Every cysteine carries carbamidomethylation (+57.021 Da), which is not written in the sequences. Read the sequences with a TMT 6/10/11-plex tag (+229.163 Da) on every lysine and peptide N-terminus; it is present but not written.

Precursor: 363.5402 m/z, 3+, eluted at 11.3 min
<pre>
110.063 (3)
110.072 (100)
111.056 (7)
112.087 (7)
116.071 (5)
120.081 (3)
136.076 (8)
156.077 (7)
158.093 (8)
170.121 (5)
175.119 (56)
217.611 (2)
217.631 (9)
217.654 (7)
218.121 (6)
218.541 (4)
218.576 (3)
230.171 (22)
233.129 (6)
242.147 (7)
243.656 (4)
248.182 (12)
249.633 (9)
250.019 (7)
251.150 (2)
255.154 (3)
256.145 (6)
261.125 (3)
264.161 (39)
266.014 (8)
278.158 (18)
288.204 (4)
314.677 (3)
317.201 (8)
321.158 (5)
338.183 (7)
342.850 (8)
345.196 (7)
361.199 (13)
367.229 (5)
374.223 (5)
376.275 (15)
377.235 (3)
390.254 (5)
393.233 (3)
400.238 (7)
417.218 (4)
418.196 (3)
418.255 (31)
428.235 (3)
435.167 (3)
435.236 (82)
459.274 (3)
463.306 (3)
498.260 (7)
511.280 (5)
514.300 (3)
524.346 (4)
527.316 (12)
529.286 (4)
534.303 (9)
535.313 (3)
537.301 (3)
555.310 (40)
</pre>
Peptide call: STHVPYR
Chance of being right: 99%
Modifications: only the fixed ones
Molecular formula: C46[13C]4H78N13[15N]O13
Theoretical neutral mass: 1087.5977 Da
Precursor mass error: +1.0 ppm
Share of listed intensity explained: 63%
Fragment assignments:
<pre>
110.063 (3) none
110.072 (100) Imm-H
111.056 (7) none
112.087 (7) Imm-R-NH3
116.071 (5) none
120.081 (3) none
136.076 (8) Imm-Y
156.077 (7) none
158.093 (8) y1-NH3
170.121 (5) none
175.119 (56) y1
217.611 (2) none
217.631 (9) none
217.654 (7) none
218.121 (6) y3++
218.541 (4) none
218.576 (3) none
230.171 (22) tag ion
233.129 (6) internal PY-CO
242.147 (7) none
243.656 (4) none
248.182 (12) none
249.633 (9) none
250.019 (7) none
251.150 (2) none
255.154 (3) none
256.145 (6) none
261.125 (3) internal PY
264.161 (39) none
266.014 (8) none
278.158 (18) b3++
288.204 (4) none
314.677 (3) none
317.201 (8) b1
321.158 (5) y2-NH3
338.183 (7) y2
342.850 (8) none
345.196 (7) none
361.199 (13) none
367.229 (5) none
374.223 (5) none
376.275 (15) none
377.235 (3) none
390.254 (5) a2
393.233 (3) none
400.238 (7) b2-H2O
417.218 (4) none
418.196 (3) none
418.255 (31) b2
428.235 (3) none
435.167 (3) none
435.236 (82) y3
459.274 (3) none
463.306 (3) none
498.260 (7) none
511.280 (5) none
514.300 (3) none
524.346 (4) none
527.316 (12) a3
529.286 (4) none
534.303 (9) y4
535.313 (3) none
537.301 (3) b3-H2O
555.310 (40) b3
</pre>

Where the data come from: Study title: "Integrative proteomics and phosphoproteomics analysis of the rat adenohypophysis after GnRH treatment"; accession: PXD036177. The sample under study is from Rattus norvegicus. Conditions of this sample: material: adenohypophysis; multiplexed conditions: negative control and GnRH (gonadorelin) treated. Peptides were generated by digestion with trypsin. Fragmentation was carried out by HCD, with Q Exactive HF as the instrument.